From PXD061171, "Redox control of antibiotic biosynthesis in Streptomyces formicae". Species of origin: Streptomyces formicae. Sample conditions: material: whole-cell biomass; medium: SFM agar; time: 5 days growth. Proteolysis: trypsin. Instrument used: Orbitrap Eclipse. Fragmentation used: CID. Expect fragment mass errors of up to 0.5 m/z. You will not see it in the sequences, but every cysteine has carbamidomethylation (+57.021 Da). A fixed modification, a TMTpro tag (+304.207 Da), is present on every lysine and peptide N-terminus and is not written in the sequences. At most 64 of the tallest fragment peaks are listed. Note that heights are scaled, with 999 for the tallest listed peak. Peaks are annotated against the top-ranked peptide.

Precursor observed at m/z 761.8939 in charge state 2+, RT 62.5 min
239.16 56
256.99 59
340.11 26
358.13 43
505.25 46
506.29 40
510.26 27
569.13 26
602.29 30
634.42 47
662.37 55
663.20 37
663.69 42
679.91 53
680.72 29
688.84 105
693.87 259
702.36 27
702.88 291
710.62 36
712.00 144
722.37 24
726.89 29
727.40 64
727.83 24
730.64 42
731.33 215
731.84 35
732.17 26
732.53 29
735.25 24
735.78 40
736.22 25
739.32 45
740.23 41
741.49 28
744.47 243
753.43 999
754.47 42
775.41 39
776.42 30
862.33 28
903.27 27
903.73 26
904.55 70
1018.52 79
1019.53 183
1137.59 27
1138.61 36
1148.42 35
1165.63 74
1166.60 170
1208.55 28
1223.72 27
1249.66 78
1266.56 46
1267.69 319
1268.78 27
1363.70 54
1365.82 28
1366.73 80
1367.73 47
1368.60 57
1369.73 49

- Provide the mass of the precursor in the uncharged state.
  With 1.00728 as the proton mass, (m/z − 1.00728) × 2 = 1521.773 Da.

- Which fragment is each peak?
  731.33 y6-NH3 | 1018.52 b7 | 1249.66 b9-NH3 | 1165.63 b8 | 256.99 y2 | 239.16 y2-H2O | 662.37 b4 | 634.42 a4 | 1266.56 b9 | 505.25 y4 | 358.13 y3 | 775.41 b5 | 602.29 y5-H2O | 1137.59 a8 | 340.11 y3-H2O

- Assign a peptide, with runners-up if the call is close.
  ASAQLQDFTHT [99%]

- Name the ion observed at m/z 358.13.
  The ion y3 accounts for m/z 358.13: the last 3 residues (THT), charge 1+.

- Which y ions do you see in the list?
  y2, y3 and y4.

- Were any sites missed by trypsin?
  No, none.

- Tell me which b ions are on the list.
  b4, b5, b7, b8 and b9.